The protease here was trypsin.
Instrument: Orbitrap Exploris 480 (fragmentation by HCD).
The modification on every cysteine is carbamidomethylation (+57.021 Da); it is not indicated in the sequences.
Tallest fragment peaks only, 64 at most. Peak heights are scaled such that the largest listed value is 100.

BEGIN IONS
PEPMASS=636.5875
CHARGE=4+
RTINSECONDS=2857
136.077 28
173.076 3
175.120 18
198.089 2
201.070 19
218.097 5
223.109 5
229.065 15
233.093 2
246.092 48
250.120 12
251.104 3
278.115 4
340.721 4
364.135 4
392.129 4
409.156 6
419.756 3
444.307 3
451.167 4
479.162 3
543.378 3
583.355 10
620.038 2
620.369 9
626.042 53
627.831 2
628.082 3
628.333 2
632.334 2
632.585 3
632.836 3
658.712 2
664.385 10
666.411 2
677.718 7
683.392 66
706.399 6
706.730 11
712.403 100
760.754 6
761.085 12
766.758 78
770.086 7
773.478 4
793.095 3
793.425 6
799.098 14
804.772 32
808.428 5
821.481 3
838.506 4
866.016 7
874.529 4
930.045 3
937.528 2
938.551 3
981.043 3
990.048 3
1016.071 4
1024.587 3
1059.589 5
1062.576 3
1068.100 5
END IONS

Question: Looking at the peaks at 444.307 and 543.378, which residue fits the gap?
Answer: With a residue mass of 99.068, valine (V) matches the gap of 99.071.

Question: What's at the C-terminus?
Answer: Arginine, symbol R.

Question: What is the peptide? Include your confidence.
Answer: MNYSGDQGQTIRQLISAHVLRR
Probability: 0.99
Alternative assignments: none

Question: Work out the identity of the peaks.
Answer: 175.120 y1, 444.307 y3, 543.378 y4, 340.721 y5(2+), 838.506 y7, 419.756 y7(2+), 874.529 y15(2+), 583.355 y15(3+), 938.551 y16(2+), 626.042 y16(3+), 664.385 y17(3+), 1024.587 y18(2+), 683.392 y18(3+), 1068.100 y19(2+), 712.403 y19(3+), 766.758 y20(3+), 804.772 y21(3+), 246.092 b2, 409.156 b3, 821.481 y7-NH3, 666.411 y11-NH3(2+), 773.478 y13-NH3(2+), 866.016 y15-NH3(2+), 930.045 y16-NH3(2+), 1016.071 y18-NH3(2+), 1059.589 y19-NH3(2+), 229.065 b2-NH3, 392.129 b3-NH3, 479.162 b4-NH3, 218.097 a2, 632.334 parent-NH3(4+), 223.109 internal-YS-CO, 233.093 internal-YS-H2O, 250.120 internal-NY-CO, 251.104 internal-YS, 278.115 internal-NY, 136.077 imm(Y), 632.585 parent-NH3(4+) isotope, 632.836 parent-NH3(4+) 2nd isotope

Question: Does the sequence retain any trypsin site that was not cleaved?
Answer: The peptide has 2, after R12 and R21.

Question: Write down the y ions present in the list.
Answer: y1, y3, y4, y5, y7, y15, y16, y17, y18, y19, y20 and y21.

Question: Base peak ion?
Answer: Peak at m/z 712.403, assigned y19(3+): the last 19 residues (SGDQGQTIRQLISAHVLRR), charge 3+.

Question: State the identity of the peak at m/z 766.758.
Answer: Peak m/z 766.758 -> y20(3+): the last 20 residues (YSGDQGQTIRQLISAHVLRR), charge 3+.